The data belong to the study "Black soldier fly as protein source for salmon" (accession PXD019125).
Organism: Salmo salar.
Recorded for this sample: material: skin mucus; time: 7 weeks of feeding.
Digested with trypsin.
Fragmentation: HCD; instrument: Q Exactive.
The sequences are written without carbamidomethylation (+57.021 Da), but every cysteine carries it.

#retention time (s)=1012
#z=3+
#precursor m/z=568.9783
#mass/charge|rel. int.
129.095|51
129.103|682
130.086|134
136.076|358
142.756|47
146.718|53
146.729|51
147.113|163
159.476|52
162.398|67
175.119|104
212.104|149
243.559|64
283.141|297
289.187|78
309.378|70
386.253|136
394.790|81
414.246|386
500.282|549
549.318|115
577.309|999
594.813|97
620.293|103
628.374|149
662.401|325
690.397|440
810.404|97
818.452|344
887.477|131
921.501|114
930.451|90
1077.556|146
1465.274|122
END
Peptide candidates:
  RASVYIQMQKPNAAK 99%
Theoretical neutral mass: 1703.9141 Da | From protein: Hsc70-interacting protein (LOC106607171, A0A1S3S4L4) | Taxon: Salmo salar
Fragment assignments: [(147.113, "y1"), (289.187, "y3"), (500.282, "y5"), (628.374, "y6"), (887.477, "y8"), (414.246, "b4"), (577.309, "b5"), (690.397, "b6"), (818.452, "b7"), (1077.556, "b9"), (129.103, "y1-H2O"), (130.086, "y1-NH3"), (594.813, "b10-NH3^2"), (386.253, "a4"), (549.318, "a5"), (662.401, "a6"), (212.104, "internal PN"), (283.141, "internal PNA"), (136.076, "immonium Y")]